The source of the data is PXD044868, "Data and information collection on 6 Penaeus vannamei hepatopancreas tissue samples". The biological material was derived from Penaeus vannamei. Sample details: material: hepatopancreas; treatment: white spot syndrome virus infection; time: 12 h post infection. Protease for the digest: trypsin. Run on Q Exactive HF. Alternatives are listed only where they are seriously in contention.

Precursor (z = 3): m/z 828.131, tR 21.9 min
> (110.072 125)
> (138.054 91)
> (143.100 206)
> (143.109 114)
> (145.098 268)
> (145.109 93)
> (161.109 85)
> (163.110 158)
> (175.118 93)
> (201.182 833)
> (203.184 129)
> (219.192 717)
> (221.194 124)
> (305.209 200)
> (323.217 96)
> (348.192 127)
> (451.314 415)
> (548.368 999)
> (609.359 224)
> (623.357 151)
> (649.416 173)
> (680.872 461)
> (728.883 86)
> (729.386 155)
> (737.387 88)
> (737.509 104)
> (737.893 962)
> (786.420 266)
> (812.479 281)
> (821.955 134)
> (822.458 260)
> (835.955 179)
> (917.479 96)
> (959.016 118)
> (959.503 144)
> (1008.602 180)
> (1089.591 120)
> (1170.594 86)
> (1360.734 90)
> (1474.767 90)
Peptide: [iTRAQ8plex]-K[iTRAQ8plex]QEGGHDNPVYTPK[iTRAQ8plex]
Confidence: almost certain, 99%
Molecular formula: C89[13C]21H176N29[15N]3O32; Share of listed intensity explained: 58%; From protein: 8-lipoxygenase (C7M84_000463, A0A423TWI3); Species: Penaeus vannamei; Specificity: one end was not made by the enzyme
Identified fragments:
ion	m/z
y2	548.368
b8^2+	737.893
b7^2+	680.872
y1	451.314
y4	812.479
b9^2+	786.420
precursor-17^3+	822.458
intact tag	305.209
y6	1008.602
b10^2+	835.955
y3	649.416
b8-17^2+	729.386
b6^2+	623.357
b12-17^2+	959.503
Imm-H	110.072
b1	737.509
b11^2+	917.479
b8	1474.767
b7	1360.734
b8-18^2+	728.883